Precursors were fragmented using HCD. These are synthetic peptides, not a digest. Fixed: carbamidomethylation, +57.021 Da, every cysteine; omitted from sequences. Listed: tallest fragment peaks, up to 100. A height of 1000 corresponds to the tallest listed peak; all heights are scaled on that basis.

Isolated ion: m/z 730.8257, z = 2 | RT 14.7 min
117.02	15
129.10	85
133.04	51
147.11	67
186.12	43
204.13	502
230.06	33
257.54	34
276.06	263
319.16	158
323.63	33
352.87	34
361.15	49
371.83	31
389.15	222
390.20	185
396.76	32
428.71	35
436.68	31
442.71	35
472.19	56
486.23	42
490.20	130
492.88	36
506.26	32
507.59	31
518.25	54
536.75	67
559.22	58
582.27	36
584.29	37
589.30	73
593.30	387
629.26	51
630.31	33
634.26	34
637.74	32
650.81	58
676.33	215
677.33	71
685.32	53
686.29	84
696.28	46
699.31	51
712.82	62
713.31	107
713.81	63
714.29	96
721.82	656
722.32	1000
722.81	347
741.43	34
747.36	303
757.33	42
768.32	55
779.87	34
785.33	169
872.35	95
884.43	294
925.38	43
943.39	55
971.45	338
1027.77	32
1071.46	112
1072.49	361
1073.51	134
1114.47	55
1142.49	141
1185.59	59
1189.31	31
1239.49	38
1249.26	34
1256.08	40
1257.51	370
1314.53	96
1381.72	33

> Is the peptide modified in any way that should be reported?
No.

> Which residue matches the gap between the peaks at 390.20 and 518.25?
Delta = 128.05; match: glutamine (Q) (residue mass 128.06).

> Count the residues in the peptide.
The peptide has 14 residues.

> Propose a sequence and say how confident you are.
CDLTSHASAQADGK 0.99

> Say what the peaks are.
[(129.10, "y1-H2O"), (133.04, "a1"), (147.11, "y1"), (186.12, "y2-H2O"), (204.13, "y2"), (276.06, "b2"), (319.16, "y3"), (361.15, "a3"), (389.15, "b3"), (390.20, "y4"), (436.68, "b8++"), (442.71, "y9++"), (472.19, "b4-H2O"), (486.23, "y10++"), (490.20, "b4"), (518.25, "y5"), (536.75, "y11++"), (559.22, "b5-H2O"), (584.29, "y12-H2O++"), (589.30, "y6"), (593.30, "y12++"), (629.26, "b12++"), (650.81, "y13++"), (676.33, "y7"), (686.29, "a6"), (696.28, "b6-H2O"), (714.29, "b6"), (721.82, "prec-H2O++"), (722.32, "prec-NH3++"), (747.36, "y8"), (757.33, "a7"), (785.33, "b7"), (872.35, "b8"), (884.43, "y9"), (925.38, "b9-H2O"), (943.39, "b9"), (971.45, "y10"), (1071.46, "b10"), (1072.49, "y11"), (1142.49, "b11"), (1185.59, "y12"), (1239.49, "b12-H2O"), (1257.51, "b12"), (1314.53, "b13")]

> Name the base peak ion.
m/z 722.32 is due to prec-NH3++, that is, the whole peptide after loss of ammonia.

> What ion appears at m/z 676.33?
m/z 676.33 = y7; the last 7 residues (SAQADGK), charge 1+.

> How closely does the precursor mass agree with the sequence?
The theoretical m/z is 730.8254, which gives an error of +0.5 ppm.

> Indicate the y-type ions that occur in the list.
y1, y2, y3, y4, y5, y6, y7, y8, y9, y10, y11, y12 and y13.